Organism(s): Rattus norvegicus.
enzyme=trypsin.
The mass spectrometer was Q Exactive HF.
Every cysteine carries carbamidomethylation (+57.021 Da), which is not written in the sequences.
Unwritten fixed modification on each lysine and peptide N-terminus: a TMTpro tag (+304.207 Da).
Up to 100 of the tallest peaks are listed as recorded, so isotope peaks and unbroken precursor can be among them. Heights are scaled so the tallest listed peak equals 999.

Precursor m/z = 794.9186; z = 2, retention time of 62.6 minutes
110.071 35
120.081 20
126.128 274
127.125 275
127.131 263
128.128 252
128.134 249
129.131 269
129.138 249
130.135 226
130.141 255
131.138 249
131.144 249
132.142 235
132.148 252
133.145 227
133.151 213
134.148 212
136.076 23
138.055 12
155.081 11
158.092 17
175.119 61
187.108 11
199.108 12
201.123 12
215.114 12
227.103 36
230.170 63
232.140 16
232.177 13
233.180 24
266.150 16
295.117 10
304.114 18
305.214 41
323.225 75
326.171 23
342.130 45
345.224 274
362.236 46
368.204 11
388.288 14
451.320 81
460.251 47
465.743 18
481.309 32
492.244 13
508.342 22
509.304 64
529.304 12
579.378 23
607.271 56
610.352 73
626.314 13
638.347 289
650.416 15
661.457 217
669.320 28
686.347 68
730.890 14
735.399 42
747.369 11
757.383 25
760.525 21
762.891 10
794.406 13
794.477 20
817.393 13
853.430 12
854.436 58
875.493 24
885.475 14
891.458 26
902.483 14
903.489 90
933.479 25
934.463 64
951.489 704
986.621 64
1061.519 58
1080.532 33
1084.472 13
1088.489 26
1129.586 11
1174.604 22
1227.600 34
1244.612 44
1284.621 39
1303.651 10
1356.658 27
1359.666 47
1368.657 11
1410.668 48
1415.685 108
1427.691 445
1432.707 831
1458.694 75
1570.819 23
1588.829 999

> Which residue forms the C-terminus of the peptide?
R, that is, arginine.

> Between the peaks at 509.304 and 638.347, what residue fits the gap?
The residue matching the gap of 129.043 is glutamate (E), residue mass 129.043.

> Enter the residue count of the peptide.
12 residues.

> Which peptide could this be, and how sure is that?
* GFEPPAPEDLGR (0.99)

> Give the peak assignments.
120.081 imm(F) | 126.128 reporter ion | 127.125 reporter ion | 127.131 reporter ion | 128.128 reporter ion | 128.134 reporter ion | 129.131 reporter ion | 129.138 reporter ion | 130.135 reporter ion | 130.141 reporter ion | 131.138 reporter ion | 131.144 reporter ion | 132.142 reporter ion | 132.148 reporter ion | 133.145 reporter ion | 133.151 reporter ion | 134.148 reporter ion | 158.092 y1-NH3 | 175.119 y1 | 215.114 y2-NH3 | 232.140 y2 | 266.150 internal PPA | 305.214 tag ion | 342.130 internal PED | 345.224 y3 | 362.236 b1 | 460.251 y4 | 481.309 a2 | 492.244 internal PPAPE | 509.304 b2 | 607.271 internal PPAPED | 610.352 a3 | 638.347 b3 | 669.320 y6-NH3 | 686.347 y6 | 735.399 b4 | 757.383 y7 | 854.436 y8 | 875.493 a6 | 885.475 b6-H2O | 903.489 b6 | 933.479 y9-H2O | 934.463 y9-NH3 | 951.489 y9 | 1080.532 y10 | 1129.586 b8 | 1227.600 y11 | 1244.612 b9 | 1588.829 p

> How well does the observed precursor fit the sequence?
With a calculated m/z of 794.9182, the error comes to +0.6 ppm.

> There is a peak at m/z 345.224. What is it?
For m/z 345.224, the assignment is y3: the last 3 residues (LGR), charge 1+.

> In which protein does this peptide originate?
DNA-directed RNA polymerase II subunit GRINL1A (Polr2m, Q91XQ4), residues 7 to 18 (other genes whose proteins hold it: 1).

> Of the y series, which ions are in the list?
y1, y2, y3, y4, y6, y7, y8, y9, y10 and y11.